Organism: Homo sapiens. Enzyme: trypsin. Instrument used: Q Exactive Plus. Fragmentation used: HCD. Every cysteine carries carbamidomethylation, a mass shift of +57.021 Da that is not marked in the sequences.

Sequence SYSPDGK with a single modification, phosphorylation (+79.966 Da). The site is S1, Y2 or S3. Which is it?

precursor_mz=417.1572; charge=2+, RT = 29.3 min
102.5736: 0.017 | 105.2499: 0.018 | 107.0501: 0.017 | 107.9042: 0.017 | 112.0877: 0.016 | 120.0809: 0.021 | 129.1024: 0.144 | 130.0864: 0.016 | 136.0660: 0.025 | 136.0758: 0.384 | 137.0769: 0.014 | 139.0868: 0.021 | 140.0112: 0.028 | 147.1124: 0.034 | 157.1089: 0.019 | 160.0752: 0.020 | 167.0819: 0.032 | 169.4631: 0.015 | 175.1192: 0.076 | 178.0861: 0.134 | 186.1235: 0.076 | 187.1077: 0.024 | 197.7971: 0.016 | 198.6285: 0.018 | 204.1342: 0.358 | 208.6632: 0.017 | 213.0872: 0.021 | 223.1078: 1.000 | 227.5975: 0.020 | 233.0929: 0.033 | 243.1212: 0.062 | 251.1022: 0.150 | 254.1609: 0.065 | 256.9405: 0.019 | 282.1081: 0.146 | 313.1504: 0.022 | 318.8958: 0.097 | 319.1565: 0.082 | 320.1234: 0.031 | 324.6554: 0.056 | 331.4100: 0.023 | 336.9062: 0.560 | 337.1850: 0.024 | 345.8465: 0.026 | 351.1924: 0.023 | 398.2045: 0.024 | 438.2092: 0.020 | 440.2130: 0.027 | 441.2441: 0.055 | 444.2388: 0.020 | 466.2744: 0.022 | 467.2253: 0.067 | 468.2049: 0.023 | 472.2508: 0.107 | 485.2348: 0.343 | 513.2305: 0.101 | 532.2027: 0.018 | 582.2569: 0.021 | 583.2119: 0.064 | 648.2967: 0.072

The modification must be on S3, not on Y2, to fit b2 at 251.1022 and y5 at 583.2119. The site that agrees with b2 at 251.1022 and y5 at 583.2119 is S3 and not S1. Result: site S3, SYS[Phospho]PDGK.

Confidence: 99%
Marked peaks: 147.1124 y1, 204.1342 y2, 583.2119 y5, 251.1022 b2, 129.1024 y1-H2O, 130.0864 y1-NH3, 186.1235 y2-H2O, 187.1077 y2-NH3, 398.2045 y4-H2O, 485.2348 y5-H3PO4, 243.1212 y5-H3PO4++, 648.2967 y6-H3PO4, 324.6554 y6-H3PO4++, 233.0929 b2-H2O, 320.1234 b3-H3PO4, 532.2027 b5-H3PO4, 223.1078 a2, 213.0872 internal-PD, 136.0758 imm. Y